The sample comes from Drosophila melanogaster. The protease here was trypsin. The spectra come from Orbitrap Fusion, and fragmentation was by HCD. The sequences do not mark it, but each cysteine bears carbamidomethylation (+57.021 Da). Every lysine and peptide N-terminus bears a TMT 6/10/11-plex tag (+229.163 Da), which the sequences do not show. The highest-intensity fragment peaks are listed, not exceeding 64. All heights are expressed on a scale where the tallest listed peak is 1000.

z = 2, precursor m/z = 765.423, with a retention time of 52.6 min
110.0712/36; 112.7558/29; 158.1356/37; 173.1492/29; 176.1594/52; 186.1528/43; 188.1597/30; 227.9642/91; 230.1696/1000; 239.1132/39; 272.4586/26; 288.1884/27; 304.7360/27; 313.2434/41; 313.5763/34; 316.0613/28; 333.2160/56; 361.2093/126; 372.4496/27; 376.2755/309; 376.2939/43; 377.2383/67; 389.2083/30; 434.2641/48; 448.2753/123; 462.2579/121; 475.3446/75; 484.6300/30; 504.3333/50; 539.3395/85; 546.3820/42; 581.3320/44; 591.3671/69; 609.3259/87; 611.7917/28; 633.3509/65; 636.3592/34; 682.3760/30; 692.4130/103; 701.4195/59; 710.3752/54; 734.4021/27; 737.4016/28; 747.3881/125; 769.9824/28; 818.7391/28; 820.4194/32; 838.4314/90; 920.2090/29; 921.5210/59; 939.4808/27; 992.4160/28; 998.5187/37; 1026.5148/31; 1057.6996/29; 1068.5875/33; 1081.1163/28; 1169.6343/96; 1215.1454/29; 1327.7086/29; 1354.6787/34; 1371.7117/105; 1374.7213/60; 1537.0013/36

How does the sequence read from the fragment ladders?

The precursor is at m/z 765.423, its charge is 2+, and its neutral mass is 1528.831 Da.

Stepping through the y ions from the C-terminus, beginning from water plus a proton (19.018):
y1 376.2755: +357.2577 = K(+229.16)
y2 504.3333: +128.0578 = Q
y3 591.3671: +87.0338 = S
y4 692.4130: +101.0459 = T
y6 921.5210: +229.1080 = a gap that fits Q + T (order open)
y7 1068.5875: +147.0665 = F
y8 1169.6343: +101.0468 = T
Gap between the last y ion and the whole peptide (MH+): 360.20 = M with the terminal +229.16

b-ion ladder, read starting at the N-terminus, from a single proton (1.007):
b1 361.2093: +360.2020 = M with the terminal +229.16
b2 462.2579: +101.0486 = T
b3 609.3259: +147.0680 = F
b4 710.3752: +101.0493 = T
b5 838.4314: +128.0562 = Q
b6 939.4808: +101.0494 = T
b7 1026.5148: +87.0340 = S
Subtracting water and the last b ion from MH+: 485.31 = a gap that fits K(+229.16) + Q (order open)

This spectrum was matched to MTFTQTSQK, which has a computed mass of 1528.833 Da.

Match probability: 99%
Fragment annotation: y1 = 376.2755, y2 = 504.3333, y3 = 591.3671, y4 = 692.4130, y6 = 921.5210, y7 = 1068.5875, y8 = 1169.6343, b1 = 361.2093, b2 = 462.2579, b3 = 609.3259, b4 = 710.3752, b5 = 838.4314, b6 = 939.4808, b7 = 1026.5148, b5-18 = 820.4194, a1 = 333.2160, a2 = 434.2641, a3 = 581.3320, a4 = 682.3760, a7 = 998.5187, cleaved tag = 230.1696